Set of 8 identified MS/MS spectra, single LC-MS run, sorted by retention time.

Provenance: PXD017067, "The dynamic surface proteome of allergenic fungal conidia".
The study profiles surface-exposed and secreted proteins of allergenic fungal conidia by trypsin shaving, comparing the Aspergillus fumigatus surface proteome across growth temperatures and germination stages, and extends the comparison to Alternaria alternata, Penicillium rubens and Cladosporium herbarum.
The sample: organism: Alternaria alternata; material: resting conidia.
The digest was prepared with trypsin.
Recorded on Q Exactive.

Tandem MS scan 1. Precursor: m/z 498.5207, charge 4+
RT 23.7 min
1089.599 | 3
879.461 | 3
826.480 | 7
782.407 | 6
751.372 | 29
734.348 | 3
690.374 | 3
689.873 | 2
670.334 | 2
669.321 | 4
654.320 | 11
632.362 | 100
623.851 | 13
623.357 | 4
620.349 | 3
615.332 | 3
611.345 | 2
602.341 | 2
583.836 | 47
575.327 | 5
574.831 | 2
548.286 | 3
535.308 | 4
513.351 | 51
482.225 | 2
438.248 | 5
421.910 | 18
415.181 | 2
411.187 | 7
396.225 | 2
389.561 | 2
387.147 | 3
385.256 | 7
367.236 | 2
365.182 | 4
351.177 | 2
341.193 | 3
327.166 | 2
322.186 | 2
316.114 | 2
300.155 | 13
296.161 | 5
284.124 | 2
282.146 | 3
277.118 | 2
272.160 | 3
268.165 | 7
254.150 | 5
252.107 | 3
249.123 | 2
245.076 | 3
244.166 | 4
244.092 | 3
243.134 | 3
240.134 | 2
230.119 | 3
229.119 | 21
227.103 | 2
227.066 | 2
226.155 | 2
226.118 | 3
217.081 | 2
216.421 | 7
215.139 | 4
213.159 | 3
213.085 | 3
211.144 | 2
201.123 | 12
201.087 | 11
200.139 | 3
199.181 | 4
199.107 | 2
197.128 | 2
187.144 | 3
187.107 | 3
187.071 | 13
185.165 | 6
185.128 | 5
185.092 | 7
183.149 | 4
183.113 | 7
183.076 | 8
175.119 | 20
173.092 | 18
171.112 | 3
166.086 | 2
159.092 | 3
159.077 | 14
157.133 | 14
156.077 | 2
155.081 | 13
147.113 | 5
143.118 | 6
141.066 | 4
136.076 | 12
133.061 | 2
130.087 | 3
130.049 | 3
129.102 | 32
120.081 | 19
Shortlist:
1. EAIDAIDPPSRPTDKPLR, confident, 99%
Elemental formula: C86H143N25O29 | Intensity explained: 63% | Observed mass: 1990.054 Da
Annotation: 157.133: internal AI-28 | 159.077: internal DA-28 | 171.112: internal PT-28 | 173.092: a2 | 175.119: y1 | 183.076: b2-18 | 183.149: internal PL-28 | 185.092: internal PS | 185.128: internal AI | 187.071: internal DA | 199.107: internal PT | 201.087: b2 | 201.123: internal ID-28 | 211.144: internal PL | 213.085: internal DP | 217.081: internal TD | 226.155: internal KP | 229.119: internal ID | 282.146: internal PPS | 296.161: b3-18 | 300.155: internal AID | 341.193: internal PSR | 385.256: y3 | 389.561: y10^3+ | 411.187: b4-18 | 415.181: internal DAID | 421.910: y11^3+ | 438.248: internal PPSR | 482.225: b5-18 | 513.351: y4 | 535.308: y9^2+ | 574.831: y10-18^2+ | 575.327: y10-17^2+ | 583.836: y10^2+ | 611.345: y5-17 | 623.357: y11-18^2+ | 623.851: y11-17^2+ | 632.362: y11^2+ | 654.320: internal PSRPTD | 689.873: y12^2+ | 690.374: y12^2+ M+1 | 826.480: y7

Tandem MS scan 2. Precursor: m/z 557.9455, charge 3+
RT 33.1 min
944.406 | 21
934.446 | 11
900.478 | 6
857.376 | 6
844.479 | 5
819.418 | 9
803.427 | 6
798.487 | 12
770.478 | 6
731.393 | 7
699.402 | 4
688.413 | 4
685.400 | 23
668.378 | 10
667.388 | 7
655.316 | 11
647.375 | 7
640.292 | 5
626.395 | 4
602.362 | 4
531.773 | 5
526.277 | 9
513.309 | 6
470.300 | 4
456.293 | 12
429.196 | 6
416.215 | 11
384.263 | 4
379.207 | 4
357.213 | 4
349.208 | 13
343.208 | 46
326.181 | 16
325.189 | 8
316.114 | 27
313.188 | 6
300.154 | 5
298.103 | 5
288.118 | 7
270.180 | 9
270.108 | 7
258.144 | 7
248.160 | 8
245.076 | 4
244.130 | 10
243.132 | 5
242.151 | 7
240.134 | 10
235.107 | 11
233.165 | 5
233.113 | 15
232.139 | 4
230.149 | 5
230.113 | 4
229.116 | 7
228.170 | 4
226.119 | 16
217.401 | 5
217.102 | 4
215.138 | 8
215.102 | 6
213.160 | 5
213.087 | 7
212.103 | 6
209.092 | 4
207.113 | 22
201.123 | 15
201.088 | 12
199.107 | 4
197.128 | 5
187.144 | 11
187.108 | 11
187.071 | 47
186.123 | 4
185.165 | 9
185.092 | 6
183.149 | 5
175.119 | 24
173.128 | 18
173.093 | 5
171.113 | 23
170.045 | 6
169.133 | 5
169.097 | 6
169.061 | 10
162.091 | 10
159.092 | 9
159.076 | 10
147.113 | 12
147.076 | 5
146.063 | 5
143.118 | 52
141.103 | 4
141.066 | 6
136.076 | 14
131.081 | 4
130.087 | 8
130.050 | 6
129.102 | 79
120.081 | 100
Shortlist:
1. FSLFDKDGDGQITTK, probable, 95%
Elemental formula: C74H114N18O26 | Intensity explained: 26% | Observed mass: 1670.815 Da
Annotation: 120.081: immonium F | 129.102: y1-18 | 130.087: y1-17 | 147.113: y1 | 207.113: a2 | 230.149: y2-18 | 235.107: b2 | 248.160: y2 | 349.208: y3 | 531.773: y10^2+ | 647.375: y6 | 819.418: y8 | 934.446: y9

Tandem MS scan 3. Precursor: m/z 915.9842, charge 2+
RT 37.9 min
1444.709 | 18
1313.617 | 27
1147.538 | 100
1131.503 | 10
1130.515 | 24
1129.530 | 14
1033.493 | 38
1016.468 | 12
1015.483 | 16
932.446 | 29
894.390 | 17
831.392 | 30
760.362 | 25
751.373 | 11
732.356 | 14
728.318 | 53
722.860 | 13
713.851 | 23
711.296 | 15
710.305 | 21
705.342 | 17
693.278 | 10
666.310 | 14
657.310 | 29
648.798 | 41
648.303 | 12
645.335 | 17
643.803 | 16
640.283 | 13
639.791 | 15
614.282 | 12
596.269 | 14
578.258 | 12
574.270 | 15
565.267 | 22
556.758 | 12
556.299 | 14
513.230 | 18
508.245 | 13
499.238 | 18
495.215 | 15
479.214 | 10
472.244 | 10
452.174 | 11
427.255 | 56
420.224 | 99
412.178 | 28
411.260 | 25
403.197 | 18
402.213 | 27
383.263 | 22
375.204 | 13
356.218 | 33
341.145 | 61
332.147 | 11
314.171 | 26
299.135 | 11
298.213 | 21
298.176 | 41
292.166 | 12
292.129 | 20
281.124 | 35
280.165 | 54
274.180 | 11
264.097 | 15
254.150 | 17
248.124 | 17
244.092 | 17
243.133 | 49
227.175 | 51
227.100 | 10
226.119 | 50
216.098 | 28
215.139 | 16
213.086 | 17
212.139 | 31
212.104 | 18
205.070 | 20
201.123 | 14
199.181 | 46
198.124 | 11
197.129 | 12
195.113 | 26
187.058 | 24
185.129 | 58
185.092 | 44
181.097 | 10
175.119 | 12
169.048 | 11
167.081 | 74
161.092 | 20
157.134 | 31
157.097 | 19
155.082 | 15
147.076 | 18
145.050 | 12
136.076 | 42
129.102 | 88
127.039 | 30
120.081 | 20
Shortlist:
1. KYQPQDATTNPSLILAA, confident, 99%
Elemental formula: C81H131N21O27 | Intensity explained: 39% | Observed mass: 1829.954 Da
Annotation: 136.076: immonium Y | 161.092: y2 | 280.165: internal PSL-18 | 281.124: internal NPS-18 | 292.166: b2 | 298.176: internal PSL | 298.213: internal ILA | 299.135: internal NPS | 341.145: internal PQD | 402.213: b3-18 | 403.197: b3-17 | 411.260: internal PSLI | 420.224: b3 | 508.245: b9-18^2+ | 513.230: internal PQDAT | 565.267: b10-18^2+ | 574.270: b10^2+ | 614.282: b11-17^2+ | 645.335: b5 | 657.310: b12-18^2+ | 666.310: b12^2+ | 713.851: b13-18^2+ | 722.860: b13^2+ | 760.362: b6 | 831.392: b7 | 932.446: b8 | 1015.483: b9-18 | 1016.468: b9-17 | 1033.493: b9 | 1129.530: b10-18 | 1130.515: b10-17 | 1147.538: b10 | 1313.617: b12-18 | 1444.709: b13

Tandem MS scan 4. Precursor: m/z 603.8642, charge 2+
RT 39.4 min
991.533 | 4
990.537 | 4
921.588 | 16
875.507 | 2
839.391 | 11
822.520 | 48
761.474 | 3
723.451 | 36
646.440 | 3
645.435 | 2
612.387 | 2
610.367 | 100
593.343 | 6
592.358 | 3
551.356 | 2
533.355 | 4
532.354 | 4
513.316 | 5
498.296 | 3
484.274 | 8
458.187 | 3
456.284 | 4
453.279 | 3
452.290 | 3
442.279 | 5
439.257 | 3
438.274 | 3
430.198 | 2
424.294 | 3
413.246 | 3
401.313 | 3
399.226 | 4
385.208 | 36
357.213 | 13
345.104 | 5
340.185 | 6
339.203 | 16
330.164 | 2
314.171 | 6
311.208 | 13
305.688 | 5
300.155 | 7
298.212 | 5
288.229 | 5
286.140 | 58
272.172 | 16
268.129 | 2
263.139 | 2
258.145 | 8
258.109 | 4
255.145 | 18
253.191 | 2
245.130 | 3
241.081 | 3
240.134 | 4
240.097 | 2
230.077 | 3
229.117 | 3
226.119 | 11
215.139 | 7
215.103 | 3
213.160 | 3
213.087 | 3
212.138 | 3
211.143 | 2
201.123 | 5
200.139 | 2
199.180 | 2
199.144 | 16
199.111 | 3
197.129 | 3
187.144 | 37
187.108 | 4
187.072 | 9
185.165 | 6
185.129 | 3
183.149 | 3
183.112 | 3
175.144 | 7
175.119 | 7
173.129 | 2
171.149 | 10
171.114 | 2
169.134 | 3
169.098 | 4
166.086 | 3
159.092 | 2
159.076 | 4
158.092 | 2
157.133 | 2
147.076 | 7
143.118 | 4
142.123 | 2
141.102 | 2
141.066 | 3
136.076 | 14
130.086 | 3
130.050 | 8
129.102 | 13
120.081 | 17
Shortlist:
1. ADVVVIPAGIPR, confident, 99%
Elemental formula: C55H95N15O15 | Intensity explained: 63% | Observed mass: 1205.714 Da
Annotation: 141.102: internal PA-28 | 143.118: internal GI-28 | 158.092: y1-17 | 159.076: a2 | 169.098: internal PA | 171.114: internal GI | 171.149: internal VV-28 | 175.119: y1 | 183.149: internal IP-28 | 185.165: internal VI-28 | 187.072: b2 | 187.108: internal DV-28 | 199.144: internal VV | 211.143: internal IP | 213.160: internal VI | 215.103: internal DV | 226.119: internal PAG | 255.145: y2-17 | 258.145: a3 | 268.129: b3-18 | 272.172: y2 | 286.140: b3 | 298.212: internal VVV | 305.688: y6^2+ | 314.171: internal DVV | 339.203: internal IPAG | 357.213: a4 | 385.208: b4 | 442.279: y4 | 456.284: a5 | 484.274: b5 | 513.316: y5 | 593.343: y6-17 | 610.367: y6 | 723.451: y7 | 822.520: y8 | 921.588: y9

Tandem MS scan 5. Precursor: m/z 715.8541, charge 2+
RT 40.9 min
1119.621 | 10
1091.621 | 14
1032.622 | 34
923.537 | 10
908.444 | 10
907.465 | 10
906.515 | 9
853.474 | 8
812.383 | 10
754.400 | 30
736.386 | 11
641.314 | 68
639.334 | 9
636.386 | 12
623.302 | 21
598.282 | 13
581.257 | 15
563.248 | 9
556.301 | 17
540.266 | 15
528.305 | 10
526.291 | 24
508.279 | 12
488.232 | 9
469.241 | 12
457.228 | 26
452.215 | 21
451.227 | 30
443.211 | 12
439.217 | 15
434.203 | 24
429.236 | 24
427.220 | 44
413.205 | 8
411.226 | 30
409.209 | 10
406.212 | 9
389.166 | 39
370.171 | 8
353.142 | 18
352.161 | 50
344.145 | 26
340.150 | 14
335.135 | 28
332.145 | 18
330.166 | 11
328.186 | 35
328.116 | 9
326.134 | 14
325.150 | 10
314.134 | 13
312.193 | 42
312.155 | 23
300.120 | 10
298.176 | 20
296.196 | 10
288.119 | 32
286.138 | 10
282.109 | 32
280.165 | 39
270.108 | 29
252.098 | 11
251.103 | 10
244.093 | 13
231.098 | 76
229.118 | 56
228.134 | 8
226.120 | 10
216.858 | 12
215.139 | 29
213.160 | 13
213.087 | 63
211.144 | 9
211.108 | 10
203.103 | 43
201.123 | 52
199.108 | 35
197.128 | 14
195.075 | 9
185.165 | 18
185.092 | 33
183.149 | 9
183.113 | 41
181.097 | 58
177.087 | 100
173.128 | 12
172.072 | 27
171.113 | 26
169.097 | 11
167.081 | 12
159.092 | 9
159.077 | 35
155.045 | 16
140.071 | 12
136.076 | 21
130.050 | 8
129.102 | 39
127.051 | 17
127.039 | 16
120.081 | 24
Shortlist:
1. GNPTVEVDIVTETG, probable, 90%
Elemental formula: C60H99N15O25 | Intensity explained: 37% | Observed mass: 1429.694 Da
Annotation: 155.045: b2-17 | 159.077: y2-18 | 172.072: b2 | 177.087: y2 | 252.098: b3-17 | 280.165: internal PTV-18 | 288.119: y3-18 | 298.176: internal PTV | 312.155: internal TVE-18 | 314.134: internal TET-18 | 326.134: internal EVD-18 | 328.186: internal VEV | 330.166: internal TVE | 332.145: internal TET | 344.145: internal EVD | 352.161: b4-18 | 353.142: b4-17 | 370.171: b4 | 389.166: y4-18 | 427.220: internal PTVE | 429.236: internal TVEV | 443.211: internal VEVD | 451.227: b5-18 | 452.215: b5-17 | 457.228: internal EVDI | 469.241: b5 | 488.232: y5-18 | 581.257: b6-17 | 598.282: b6 | 641.314: internal PTVEVD | 812.383: b8 | 908.444: b9-17

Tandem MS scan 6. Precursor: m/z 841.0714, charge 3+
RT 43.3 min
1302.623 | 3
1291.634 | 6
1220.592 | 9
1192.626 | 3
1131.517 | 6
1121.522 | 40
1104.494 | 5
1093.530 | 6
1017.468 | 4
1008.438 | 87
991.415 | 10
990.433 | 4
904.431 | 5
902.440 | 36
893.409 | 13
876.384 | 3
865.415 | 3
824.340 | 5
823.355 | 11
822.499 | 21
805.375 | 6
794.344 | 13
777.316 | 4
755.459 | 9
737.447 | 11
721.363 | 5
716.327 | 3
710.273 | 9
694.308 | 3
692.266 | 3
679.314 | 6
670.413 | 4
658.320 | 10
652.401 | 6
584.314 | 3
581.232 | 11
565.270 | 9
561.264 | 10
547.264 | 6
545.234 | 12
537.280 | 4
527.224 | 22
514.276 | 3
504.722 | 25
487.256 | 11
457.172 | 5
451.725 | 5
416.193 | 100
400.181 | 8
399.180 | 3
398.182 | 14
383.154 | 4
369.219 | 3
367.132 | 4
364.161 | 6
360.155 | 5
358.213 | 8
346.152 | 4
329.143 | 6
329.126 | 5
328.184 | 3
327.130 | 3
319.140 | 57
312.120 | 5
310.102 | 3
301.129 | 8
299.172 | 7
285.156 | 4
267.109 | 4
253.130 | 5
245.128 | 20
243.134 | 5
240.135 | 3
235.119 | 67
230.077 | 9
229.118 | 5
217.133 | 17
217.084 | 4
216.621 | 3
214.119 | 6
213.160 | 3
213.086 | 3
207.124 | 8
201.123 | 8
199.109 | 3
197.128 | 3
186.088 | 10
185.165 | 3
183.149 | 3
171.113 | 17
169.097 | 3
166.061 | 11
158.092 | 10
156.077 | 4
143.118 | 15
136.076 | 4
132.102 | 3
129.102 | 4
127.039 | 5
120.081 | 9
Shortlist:
1. NAIEHNDVDIVAVNDPFIEPHY, confident, 99%
Elemental formula: C113H165N29O37 | Intensity explained: 80% | Observed mass: 2520.192 Da
Annotation: 120.081: immonium F | 136.076: immonium Y | 143.118: internal VA-28 | 158.092: a2 | 171.113: internal VA | 185.165: internal IV-28 | 186.088: b2 | 201.123: internal DI-28 | 207.124: internal PH-28 | 213.086: internal DP | 213.160: internal IV | 214.119: internal VN | 217.133: internal PF-28 | 229.118: internal DI | 230.077: internal ND | 235.119: internal PH | 243.134: internal IE | 245.128: internal PF | 267.109: internal EH | 285.156: internal AVN | 299.172: b3 | 301.129: y2-18 | 319.140: y2 | 327.130: internal NDP | 328.184: internal VDI | 329.143: internal NDV | 346.152: internal EPH-18 | 358.213: internal PFI | 360.155: internal DPF | 364.161: internal EPH | 398.182: y3-18 | 400.181: internal AVND | 416.193: y3 | 451.725: y7^2+ | 487.256: internal PFIE | 504.722: b9^2+ | 527.224: y4-18 | 537.280: a5 | 545.234: y4 | 547.264: b5-18 | 561.264: b10^2+ | 565.270: b5 | 658.320: y5 | 679.314: b6 | 721.363: internal PFIEPH | 777.316: b7-17 | 794.344: b7 | 865.415: a8 | 876.384: b8-17 | 893.409: b8 | 902.440: y7 | 990.433: b9-18 | 991.415: b9-17 | 1008.438: b9 | 1017.468: y8 | 1093.530: b20-17^2+ | 1104.494: b10-17 | 1121.522: b10 | 1131.517: y9 | 1220.592: b11 | 1291.634: b12

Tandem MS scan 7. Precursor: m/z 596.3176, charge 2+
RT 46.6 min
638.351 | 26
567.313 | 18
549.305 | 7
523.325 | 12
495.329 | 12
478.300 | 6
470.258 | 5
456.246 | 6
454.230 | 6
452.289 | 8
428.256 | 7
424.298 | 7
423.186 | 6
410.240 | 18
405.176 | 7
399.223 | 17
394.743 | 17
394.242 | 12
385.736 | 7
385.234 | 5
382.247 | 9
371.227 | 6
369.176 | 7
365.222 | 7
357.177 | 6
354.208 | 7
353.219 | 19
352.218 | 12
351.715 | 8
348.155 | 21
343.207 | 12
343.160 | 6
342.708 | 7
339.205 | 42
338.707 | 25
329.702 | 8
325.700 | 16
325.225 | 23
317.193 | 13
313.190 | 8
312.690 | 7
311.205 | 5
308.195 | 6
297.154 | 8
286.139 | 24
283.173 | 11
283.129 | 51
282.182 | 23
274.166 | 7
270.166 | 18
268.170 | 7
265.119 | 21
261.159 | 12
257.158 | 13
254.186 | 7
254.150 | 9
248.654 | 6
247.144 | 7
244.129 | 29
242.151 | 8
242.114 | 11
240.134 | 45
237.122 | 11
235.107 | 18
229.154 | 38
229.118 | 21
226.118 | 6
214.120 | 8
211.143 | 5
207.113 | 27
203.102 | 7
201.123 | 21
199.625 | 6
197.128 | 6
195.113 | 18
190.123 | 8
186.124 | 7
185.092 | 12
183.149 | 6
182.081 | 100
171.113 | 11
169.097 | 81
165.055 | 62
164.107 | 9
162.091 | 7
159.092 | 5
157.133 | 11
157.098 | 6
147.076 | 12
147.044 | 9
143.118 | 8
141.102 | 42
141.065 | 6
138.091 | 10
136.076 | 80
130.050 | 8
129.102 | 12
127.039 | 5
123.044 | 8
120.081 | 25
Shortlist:
1. APAIGIDLGTTY, confident, 99%
Elemental formula: C54H86N12O18 | Intensity explained: 44% | Observed mass: 1190.621 Da
Annotation: 136.076: immonium Y | 141.102: a2 | 169.097: b2 | 182.081: y1 | 240.134: b3 | 242.151: internal AIG | 265.119: y2-18 | 282.182: internal PAI | 283.129: y2 | 286.139: internal GID | 325.225: a4 | 339.205: internal PAIG | 353.219: b4 | 382.247: a5 | 399.223: internal IGID | 410.240: b5 | 423.186: y4-18 | 452.289: internal PAIGI | 495.329: a6 | 523.325: b6 | 567.313: internal PAIGID | 638.351: b7

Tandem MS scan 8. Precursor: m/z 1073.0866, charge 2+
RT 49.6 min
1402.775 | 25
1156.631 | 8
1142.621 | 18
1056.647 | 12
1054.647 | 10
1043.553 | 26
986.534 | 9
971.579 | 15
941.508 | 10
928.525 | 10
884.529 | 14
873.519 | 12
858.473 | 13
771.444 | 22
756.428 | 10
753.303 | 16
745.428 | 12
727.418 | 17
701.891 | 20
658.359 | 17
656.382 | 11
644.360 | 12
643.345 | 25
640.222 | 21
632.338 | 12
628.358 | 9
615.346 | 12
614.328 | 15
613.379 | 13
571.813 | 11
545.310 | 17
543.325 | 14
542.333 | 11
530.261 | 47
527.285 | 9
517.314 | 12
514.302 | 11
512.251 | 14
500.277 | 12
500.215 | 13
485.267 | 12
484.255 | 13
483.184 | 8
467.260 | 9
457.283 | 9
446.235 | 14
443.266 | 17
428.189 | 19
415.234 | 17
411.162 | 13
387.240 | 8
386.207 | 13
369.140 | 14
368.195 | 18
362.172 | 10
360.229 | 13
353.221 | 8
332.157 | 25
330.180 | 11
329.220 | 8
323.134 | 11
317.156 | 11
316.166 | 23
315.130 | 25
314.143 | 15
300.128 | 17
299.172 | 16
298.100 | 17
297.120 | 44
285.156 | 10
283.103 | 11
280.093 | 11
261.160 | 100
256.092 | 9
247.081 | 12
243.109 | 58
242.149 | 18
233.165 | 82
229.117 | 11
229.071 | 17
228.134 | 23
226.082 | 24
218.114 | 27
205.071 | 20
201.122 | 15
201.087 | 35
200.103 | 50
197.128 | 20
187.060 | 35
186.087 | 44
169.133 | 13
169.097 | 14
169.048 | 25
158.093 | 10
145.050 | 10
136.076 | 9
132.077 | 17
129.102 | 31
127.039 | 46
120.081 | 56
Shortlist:
1. FLVGGASLKPAFVDIINANQA, probable, 90%
Elemental formula: C99H157N25O28 | Intensity explained: 42% | Observed mass: 2144.159 Da
Annotation: 120.081: immonium F | 186.087: internal GGA | 200.103: y2-18 | 201.087: y2-17 | 218.114: y2 | 233.165: a2 | 261.160: b2 | 285.156: internal VGGA | 299.172: internal INA | 300.128: internal NAN | 315.130: y3-17 | 316.166: internal PAF | 329.220: internal SLK | 332.157: y3 | 360.229: b3 | 362.172: internal FVD | 415.234: internal PAFV | 428.189: internal NANQ | 500.215: y5-17 | 517.314: a6 | 530.261: internal PAFVD | 545.310: b6 | 614.328: b7-18 | 632.338: b7 | 643.345: internal PAFVDI | 701.891: b14^2+ | 727.418: b8-18 | 745.428: b8 | 873.519: b9 | 1402.775: b14